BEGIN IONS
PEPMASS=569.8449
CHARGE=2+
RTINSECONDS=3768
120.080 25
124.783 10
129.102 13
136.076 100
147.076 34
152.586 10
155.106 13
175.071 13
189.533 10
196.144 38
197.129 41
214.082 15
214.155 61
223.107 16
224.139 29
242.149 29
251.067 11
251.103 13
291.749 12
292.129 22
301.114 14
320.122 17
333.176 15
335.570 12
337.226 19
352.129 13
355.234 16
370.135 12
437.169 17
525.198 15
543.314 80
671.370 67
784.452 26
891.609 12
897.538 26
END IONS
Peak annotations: 333.176 is y3; 543.314 is y5; 671.370 is y7; 784.452 is y8; 897.538 is y9; 242.149 is b2; 355.234 is b3; 129.102 is y1-H2O; 224.139 is b2-H2O; 337.226 is b3-H2O; 214.155 is a2
Proposed peptides:
* QLLLGAPLGEK: secure
Modifications: none | Theoretical neutral mass: 1137.6758 Da | Precursor mass error: -0.4 ppm | Intensity explained: 44% | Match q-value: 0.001 | Organism: Echinicola pacifica

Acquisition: Proteolytic enzyme: trypsin.